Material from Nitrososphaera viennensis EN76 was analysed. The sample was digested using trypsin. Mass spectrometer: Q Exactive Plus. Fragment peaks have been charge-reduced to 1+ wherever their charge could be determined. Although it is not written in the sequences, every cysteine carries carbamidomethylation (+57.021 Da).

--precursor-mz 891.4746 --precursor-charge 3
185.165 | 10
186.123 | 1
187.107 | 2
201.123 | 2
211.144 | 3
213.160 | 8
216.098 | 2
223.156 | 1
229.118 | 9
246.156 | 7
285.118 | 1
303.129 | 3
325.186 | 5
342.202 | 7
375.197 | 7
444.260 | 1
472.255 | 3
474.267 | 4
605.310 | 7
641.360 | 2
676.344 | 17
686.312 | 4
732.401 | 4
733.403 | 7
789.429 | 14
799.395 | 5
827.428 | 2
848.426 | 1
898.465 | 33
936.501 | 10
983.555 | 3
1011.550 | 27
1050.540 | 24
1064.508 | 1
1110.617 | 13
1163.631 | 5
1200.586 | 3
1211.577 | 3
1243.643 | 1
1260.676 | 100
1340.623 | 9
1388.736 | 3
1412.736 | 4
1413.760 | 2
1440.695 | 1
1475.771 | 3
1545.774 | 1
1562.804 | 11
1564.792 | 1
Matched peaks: y2 +AR at 246.156, y3 +E at 375.197, y4 +V at 474.267, y5 +M at 605.310, y6 +A at 676.344, y7 +L at 789.429, y8 +F at 936.501, y9 +N at 1050.540, y10 +I at 1163.631, y11 +P at 1260.676, y12 +Q at 1388.736, y13 +S at 1475.771, y14 +S at 1562.804, b2 +IV at 213.160, b7 at 641.360, b9 +GE at 827.428, b10 +A at 898.465, b11 +L at 1011.550, b12 +V at 1110.617, b15 +SSQ at 1412.736, y11-NH3 at 1243.643, y14-NH3 at 1545.774, a2 at 185.165, a11 at 983.555, internal-GK at 186.123, internal-VS at 187.107, internal-VE-CO at 201.123, internal-PI at 211.144, internal-SQ at 216.098, internal-VE at 229.118, internal-SSQ-H2O at 285.118, internal-SSQ at 303.129, internal-PIN at 325.186, internal-PINF at 472.255
Proposed peptides: {"IVGGKGEGEALVSSQPINFLAMVEAR": 0.99}
Elemental formula: C117H194N32O37S
Error: +0.6 ppm
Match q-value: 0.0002
Protein: DUF126 domain-containing protein (NVIE_012780, A0A060HJ15)
Neutral mass: 2671.402 Da
Residues whose order the peaks leave open: I1-V2, G3-E7, G8-E9, A25-R26